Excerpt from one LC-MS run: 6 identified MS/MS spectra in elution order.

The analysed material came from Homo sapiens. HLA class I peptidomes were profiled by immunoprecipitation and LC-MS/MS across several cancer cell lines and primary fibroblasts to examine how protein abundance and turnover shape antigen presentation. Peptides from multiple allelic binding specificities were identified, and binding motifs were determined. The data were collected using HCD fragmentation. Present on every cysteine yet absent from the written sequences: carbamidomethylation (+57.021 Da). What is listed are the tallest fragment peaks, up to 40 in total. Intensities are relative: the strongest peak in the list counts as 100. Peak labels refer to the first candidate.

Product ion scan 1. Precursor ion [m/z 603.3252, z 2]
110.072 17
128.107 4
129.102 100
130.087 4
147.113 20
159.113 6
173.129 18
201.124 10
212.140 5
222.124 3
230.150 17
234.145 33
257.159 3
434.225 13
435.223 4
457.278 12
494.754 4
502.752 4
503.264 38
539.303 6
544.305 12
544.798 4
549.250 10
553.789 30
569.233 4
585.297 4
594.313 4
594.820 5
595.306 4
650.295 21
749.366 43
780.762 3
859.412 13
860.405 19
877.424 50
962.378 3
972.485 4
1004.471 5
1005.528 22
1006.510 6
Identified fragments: 129.102 = y1-H2O | 877.424 = y8 | 749.366 = y7 | 503.264 = y9²⁺ | 234.145 = y2 | 553.789 = y10²⁺ | 1005.528 = y9 | 650.295 = y6 | 147.113 = y1 | 860.405 = y8-NH3 | 173.129 = a2 | 230.150 = TK internal | 859.412 = y8-H2O | 434.225 = y4 | 457.278 = b4 | 201.124 = b2 | 549.250 = y5 | 212.140 = TK-H2O internal | 594.820 = prec-H2O²⁺ isotope | 594.313 = prec-H2O²⁺ | 494.754 = y9-NH3²⁺ | 130.087 = y1-NH3 | 972.485 = b9 | 257.159 = KQ internal
Best hit: VTKQVTDAESK, probability 99%

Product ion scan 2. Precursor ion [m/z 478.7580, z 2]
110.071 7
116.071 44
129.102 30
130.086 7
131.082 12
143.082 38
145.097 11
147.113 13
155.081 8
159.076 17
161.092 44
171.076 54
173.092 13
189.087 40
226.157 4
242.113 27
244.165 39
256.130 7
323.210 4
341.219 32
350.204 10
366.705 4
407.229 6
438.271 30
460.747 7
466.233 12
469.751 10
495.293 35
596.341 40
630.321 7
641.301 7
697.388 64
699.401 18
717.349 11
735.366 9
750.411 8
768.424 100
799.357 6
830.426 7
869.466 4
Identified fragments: 768.424 = y8 | 697.388 = y7 | 171.076 = b2-H2O | 161.092 = a2 | 596.341 = y6 | 189.087 = b2 | 244.165 = y2 | 495.293 = y5 | 341.219 = y3 | 129.102 = y1-H2O | 438.271 = y4 | 242.113 = b3-H2O | 159.076 = TG internal | 147.113 = y1 | 173.092 = TA internal | 131.082 = TG-CO internal | 145.097 = TA-CO internal | 469.751 = prec-H2O²⁺ | 750.411 = y8-H2O | 155.081 = GP internal | 130.086 = y1-NH3 | 256.130 = TGP internal | 869.466 = y9 | 323.210 = y3-H2O | 226.157 = y2-H2O
Best hit: STATTGPPPK, probability 99%

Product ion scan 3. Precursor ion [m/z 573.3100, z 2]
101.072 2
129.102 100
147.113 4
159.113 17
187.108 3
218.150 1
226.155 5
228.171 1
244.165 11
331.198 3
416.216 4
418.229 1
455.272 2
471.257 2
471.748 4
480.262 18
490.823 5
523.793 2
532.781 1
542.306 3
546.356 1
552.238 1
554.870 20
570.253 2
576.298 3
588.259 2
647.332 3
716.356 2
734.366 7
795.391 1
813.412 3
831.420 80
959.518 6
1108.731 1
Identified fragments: 129.102 = y1-H2O | 831.420 = y9 | 480.262 = y10²⁺ | 159.113 = a2 | 244.165 = y2 | 734.366 = y8 | 959.518 = y10 | 226.155 = y2-H2O | 471.748 = y10-NH3²⁺ | 416.216 = y9²⁺ | 147.113 = y1 | 813.412 = y9-H2O | 187.108 = b2 | 331.198 = y3 | 576.298 = y6 | 647.332 = y7 | 471.257 = y5-H2O | 716.356 = y8-H2O | 418.229 = y4 | 228.171 = VK internal
Best hit: SVKPSASASSPK, probability 90%

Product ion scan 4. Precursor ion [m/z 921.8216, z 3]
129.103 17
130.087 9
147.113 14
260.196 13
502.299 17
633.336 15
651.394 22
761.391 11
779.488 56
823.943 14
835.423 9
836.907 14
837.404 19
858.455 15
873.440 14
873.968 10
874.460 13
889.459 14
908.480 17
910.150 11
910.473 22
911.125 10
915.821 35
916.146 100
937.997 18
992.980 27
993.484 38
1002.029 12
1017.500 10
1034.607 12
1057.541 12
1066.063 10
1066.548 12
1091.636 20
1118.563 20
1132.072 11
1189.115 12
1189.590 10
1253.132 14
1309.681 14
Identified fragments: 916.146 = prec-NH3³⁺ | 779.488 = b7 | 993.484 = y20²⁺ isotope | 915.821 = prec-H2O³⁺ | 992.980 = y20²⁺ | 651.394 = b6 | 1091.636 = b11 | 1118.563 = y9 | 837.404 = y16²⁺ isotope | 937.997 = b20²⁺ | 129.103 = y1-H2O | 502.299 = y4 | 633.336 = y5 | 147.113 = y1 | 889.459 = y7 | 836.907 = y16²⁺ | 1309.681 = y26-NH3²⁺ | 1253.132 = y25-NH3²⁺ | 260.196 = y2 | 1057.541 = b22-NH3²⁺ | 1002.029 = b21²⁺ | 1034.607 = b10 | 761.391 = y6 | 1066.063 = b22²⁺ | 873.968 = b19²⁺ | 1017.500 = y8 | 130.087 = y1-NH3
Best hit: QLRGPVKPTGGPGGGGTQTQQQMNQLK, probability 90%

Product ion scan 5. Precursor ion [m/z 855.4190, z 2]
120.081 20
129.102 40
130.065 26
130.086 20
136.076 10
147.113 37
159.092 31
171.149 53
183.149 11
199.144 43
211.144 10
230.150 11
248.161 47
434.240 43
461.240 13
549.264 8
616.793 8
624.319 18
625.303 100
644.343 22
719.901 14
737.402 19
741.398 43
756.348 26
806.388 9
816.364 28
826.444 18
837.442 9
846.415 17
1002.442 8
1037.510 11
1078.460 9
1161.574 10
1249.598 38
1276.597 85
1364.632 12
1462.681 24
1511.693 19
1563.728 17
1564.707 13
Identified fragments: 625.303 = y10²⁺ | 1276.597 = b11 | 171.149 = a2 | 248.161 = y2 | 199.144 = b2 | 434.240 = y3 | 129.102 = y1-H2O | 1249.598 = y10 | 147.113 = y1 | 159.092 = Imm-W | 756.348 = y12²⁺ | 1462.681 = b12 | 120.081 = Imm-F | 130.086 = y1-NH3 | 1511.693 = y12 | 846.415 = prec-H2O²⁺ | 1563.728 = b13 | 461.240 = b4 | 1364.632 = y11 | 1037.510 = y8 | 230.150 = y2-H2O | 1161.574 = b10 | 806.388 = y6-H2O | 549.264 = y4 | 616.793 = y10-NH3²⁺
Best hit: VVFDPDRGQFDWTK, probability 99%

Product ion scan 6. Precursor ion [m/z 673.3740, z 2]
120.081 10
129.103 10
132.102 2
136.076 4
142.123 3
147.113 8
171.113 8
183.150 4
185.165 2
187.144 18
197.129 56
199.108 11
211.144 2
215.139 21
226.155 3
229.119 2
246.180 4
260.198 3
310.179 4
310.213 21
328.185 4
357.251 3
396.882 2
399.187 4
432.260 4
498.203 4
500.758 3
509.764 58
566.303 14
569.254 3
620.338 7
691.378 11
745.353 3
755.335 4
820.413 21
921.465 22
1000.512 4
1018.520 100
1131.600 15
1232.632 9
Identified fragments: 1018.520 = y9 | 509.764 = y9²⁺ | 197.129 = b2-H2O | 921.465 = y8 | 820.413 = y7 | 215.139 = b2 | 310.213 = b3-H2O | 187.144 = a2 | 1131.600 = y10 | 566.303 = y10²⁺ | 691.378 = y6 | 199.108 = PT internal | 129.103 = y1-H2O | 1232.632 = y11 | 147.113 = y1 | 171.113 = PT-CO internal | 620.338 = y5 | 432.260 = y3 | 399.187 = PTEA internal | 1000.512 = y9-H2O | 246.180 = y2 | 183.150 = LP-CO internal | 500.758 = y9-H2O²⁺ | 211.144 = LP internal
Best hit: ITLPTEASTWVK, probability 99%